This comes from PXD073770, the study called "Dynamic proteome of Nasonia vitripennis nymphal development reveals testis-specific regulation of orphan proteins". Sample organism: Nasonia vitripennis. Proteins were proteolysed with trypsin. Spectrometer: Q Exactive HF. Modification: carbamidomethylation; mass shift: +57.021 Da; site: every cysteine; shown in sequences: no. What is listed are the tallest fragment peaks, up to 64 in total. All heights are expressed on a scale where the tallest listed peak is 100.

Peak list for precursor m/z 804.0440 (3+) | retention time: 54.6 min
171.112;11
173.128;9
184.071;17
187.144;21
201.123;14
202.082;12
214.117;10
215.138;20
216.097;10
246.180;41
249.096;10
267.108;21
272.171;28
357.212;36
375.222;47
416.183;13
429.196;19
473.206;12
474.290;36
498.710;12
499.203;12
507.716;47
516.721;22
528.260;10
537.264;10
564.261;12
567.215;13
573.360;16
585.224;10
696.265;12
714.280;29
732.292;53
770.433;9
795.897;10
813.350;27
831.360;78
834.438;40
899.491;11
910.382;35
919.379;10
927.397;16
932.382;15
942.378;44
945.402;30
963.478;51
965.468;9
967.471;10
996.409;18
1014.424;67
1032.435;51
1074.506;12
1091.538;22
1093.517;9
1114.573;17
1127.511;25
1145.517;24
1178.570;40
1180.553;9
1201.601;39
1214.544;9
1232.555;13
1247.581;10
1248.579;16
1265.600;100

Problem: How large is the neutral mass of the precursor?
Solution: With 1.00728 as the proton mass, (m/z − 1.00728) × 3 = 2409.110 Da.

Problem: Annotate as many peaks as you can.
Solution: 246.180 y2 | 375.222 y3 | 474.290 y4 | 573.360 y5 | 834.438 y7 | 963.478 y8 | 1091.538 y9 | 1178.570 y10 | 1265.600 y11 | 267.108 b2 | 585.224 b6 | 732.292 b7 | 831.360 b8 | 416.183 b8++ | 945.402 b9 | 473.206 b9++ | 1032.435 b10 | 516.721 b10++ | 1145.517 b11 | 1232.555 b12 | 919.379 b17++ | 357.212 y3-H2O | 770.433 y7-CH4SO | 1074.506 y9-NH3 | 537.264 y9-H2O++ | 1114.573 y10-CH4SO | 1201.601 y11-CH4SO | 1247.581 y11-H2O | 1248.579 y11-NH3 | 249.096 b2-H2O | 567.215 b6-H2O | 714.280 b7-H2O | 813.350 b8-H2O | 927.397 b9-H2O | 1014.424 b10-H2O | 507.716 b10-H2O++ | 1127.511 b11-H2O | 564.261 b11-H2O++ | 1214.544 b12-H2O | 910.382 b17-H2O++ | 173.128 int SI-CO | 184.071 int NS-H2O | 201.123 int SI | 202.082 int NS | 214.117 int VN | 216.097 int SQ

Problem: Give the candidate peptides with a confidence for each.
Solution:
#1 EHGSSSFVNSISSQENM(+15.99)VVEVK [99%]

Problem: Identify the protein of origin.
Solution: CUB domain-containing protein (100123346, A0A7M7G9Y2), residues 141 to 162.

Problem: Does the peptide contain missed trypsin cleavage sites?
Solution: No missed cleavages.